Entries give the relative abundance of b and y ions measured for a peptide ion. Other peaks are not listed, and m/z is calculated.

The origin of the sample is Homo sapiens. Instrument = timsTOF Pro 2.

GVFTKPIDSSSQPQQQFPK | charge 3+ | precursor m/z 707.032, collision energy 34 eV
405.213[100] "b4"
436.735[89] "y7 2+"
872.462[79] "y7"
624.317[70] "b12 2+"
1000.521[69] "y8"
244.166[63] "y2"
533.308[61] "b5"
647.351[59] "y5"
775.410[57] "y6"
1032.536[56] "b10"
743.445[52] "b7"
982.000[49] "y17 2+"
1247.627[46] "b12"
1119.568[35] "b11"
908.465[22] "y16 2+"

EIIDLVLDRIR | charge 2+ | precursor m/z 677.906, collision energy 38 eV
444.304[100] "y3"
999.595[86] "y8"
796.482[67] "b7"
559.331[65] "y4"
471.245[58] "b4"
1067.609[53] "b9"
771.484[50] "y6"
911.508[47] "b8"
584.329[46] "b5"
672.415[36] "y5"
884.568[22] "y7"
243.134[15] "b2"

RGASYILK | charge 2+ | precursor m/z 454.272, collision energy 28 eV
648.346[100] "b6"
535.262[68] "b5"
694.413[46] "y6"
761.430[39] "b7"
260.197[37] "y2"
751.435[36] "y7"
372.199[35] "b4"

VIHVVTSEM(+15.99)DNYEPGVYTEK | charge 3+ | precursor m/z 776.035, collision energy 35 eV
893.919[100] "b16 2+"
793.409[96] "y7"
397.208[91] "y7 2+"
621.295[60] "b11 2+"
276.155[56] "y2"
564.274[43] "b10 2+"
767.348[37] "b13 2+"
889.875[37] "y15 2+"
702.827[36] "b12 2+"
1533.689[34] "b13"
1085.515[34] "y9"
368.721[33] "b7 2+"
1314.585[30] "y11"
696.356[27] "y6"
1127.540[26] "b10"
649.403[25] "b6"
350.219[24] "b3"
736.435[24] "b7"
1012.513[23] "b9"
548.355[23] "b5"
540.266[22] "y4"
865.478[22] "b8"
1057.473[19] "y18 2+"
1241.583[18] "b11"
922.452[17] "y8"
1199.558[14] "y10"

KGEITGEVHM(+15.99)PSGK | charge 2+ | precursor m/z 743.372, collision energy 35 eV
1058.494[100] "y10"
388.219[80] "y4"
771.382[56] "y7"
535.254[34] "y5"
951.489[33] "b9"

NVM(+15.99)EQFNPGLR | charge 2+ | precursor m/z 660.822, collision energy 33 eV
831.447[100] "y7"
442.277[77] "y4"
960.490[54] "y8"
703.389[37] "y6"
556.320[31] "y5"
1107.525[23] "y9"

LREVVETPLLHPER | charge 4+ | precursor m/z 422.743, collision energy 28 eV
538.273[100] "y4"
597.372[71] "b5"
726.414[69] "b6"
326.182[66] "y5 2+"
546.296[64] "y9 2+"
431.251[55] "y7 2+"
382.724[53] "y6 2+"
651.357[52] "y5"
498.303[50] "b4"
269.640[44] "y4 2+"
399.235[42] "b3"
861.494[39] "y7"
401.214[35] "y3"
962.542[31] "y8"
764.441[26] "y6"
414.235[18] "b7 2+"
481.775[13] "y8 2+"

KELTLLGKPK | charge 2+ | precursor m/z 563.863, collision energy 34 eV
655.450[100] "y6"
429.282[83] "y4"
244.166[70] "y2"
869.582[66] "y8"
883.561[66] "b8"
980.614[62] "b9"
998.624[59] "y9"
756.498[57] "y7"
698.445[54] "b6"
585.361[52] "b5"
371.229[43] "b3"
542.366[40] "y5"

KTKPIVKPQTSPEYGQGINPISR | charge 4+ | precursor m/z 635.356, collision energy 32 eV
472.288[100] "y4"
717.919[95] "b13 2+"
920.502[80] "b17 2+"
586.331[79] "y5"
799.451[72] "b14 2+"
604.872[70] "b11 2+"
756.436[69] "y7"
568.382[60] "b5"
667.450[41] "b6"
665.841[31] "y12 2+"
699.415[29] "y6"
891.991[23] "b16 2+"

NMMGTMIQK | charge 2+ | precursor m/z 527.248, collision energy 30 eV
677.365[100] "y6"
620.344[70] "y5"
808.406[68] "y7"
519.296[61] "y4"
246.091[60] "b2"
388.255[48] "y3"

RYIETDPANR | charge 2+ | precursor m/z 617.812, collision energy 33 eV
457.252[100] "y4"
778.373[70] "b6"
433.256[32] "b3"
1078.516[32] "y9"
1060.506[27] "b9"
802.369[23] "y7"
673.326[19] "y6"
946.463[18] "b8"